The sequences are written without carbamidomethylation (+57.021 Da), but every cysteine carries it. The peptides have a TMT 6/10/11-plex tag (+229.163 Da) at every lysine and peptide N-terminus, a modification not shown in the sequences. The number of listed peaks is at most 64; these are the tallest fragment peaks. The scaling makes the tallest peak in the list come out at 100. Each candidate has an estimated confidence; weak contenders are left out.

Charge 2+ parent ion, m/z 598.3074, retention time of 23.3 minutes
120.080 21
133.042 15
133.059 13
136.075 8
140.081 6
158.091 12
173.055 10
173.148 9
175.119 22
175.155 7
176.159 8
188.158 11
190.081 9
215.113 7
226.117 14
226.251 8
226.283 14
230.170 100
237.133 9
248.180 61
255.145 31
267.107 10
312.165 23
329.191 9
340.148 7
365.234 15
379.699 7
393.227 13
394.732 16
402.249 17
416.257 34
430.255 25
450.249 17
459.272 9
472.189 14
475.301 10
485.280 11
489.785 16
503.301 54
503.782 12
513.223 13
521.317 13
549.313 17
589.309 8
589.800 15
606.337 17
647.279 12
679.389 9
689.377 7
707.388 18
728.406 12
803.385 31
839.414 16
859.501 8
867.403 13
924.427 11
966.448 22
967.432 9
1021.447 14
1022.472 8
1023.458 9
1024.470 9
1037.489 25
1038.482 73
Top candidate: YGVGTCGPR - near certain, 99%
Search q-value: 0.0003
Protein: Serine palmitoyltransferase 1 (SPTLC1, O15269)
Residues: 128-136
Order not shown by the fragments: none
Peak assignments:
- 175.119: y(1)+
- 329.191: y(3)+
- 647.279: y(6)+
- 803.385: y(8)+
- 393.227: b(1)+
- 450.249: b(2)+
- 549.313: b(3)+
- 606.337: b(4)+
- 707.388: b(5)+
- 867.403: b(6)+
- 924.427: b(7)+
- 158.091: y(1)-NH3+
- 255.145: y(2)-NH3+
- 312.165: y(3)-NH3+
- 472.189: y(4)-NH3+
- 689.377: b(5)-H2O+
- 365.234: a(1)+
- 521.317: a(3)+
- 679.389: a(5)+
- 839.414: a(6)+
- 589.309: precursor-H2O++
- 589.800: precursor-NH3++
- 133.042: imm(C(cam))
- 136.075: imm(Y)

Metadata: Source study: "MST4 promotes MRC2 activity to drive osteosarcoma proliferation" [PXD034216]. Taxonomy: Homo sapiens. Experimental condition: strain: SaOS-2; material: osteosarcoma cells; tmt mix: MST4 overexpression and empty vector control, three replicates each. The proteins were cleaved with trypsin. Fragmentation by HCD; spectra measured on Orbitrap Fusion.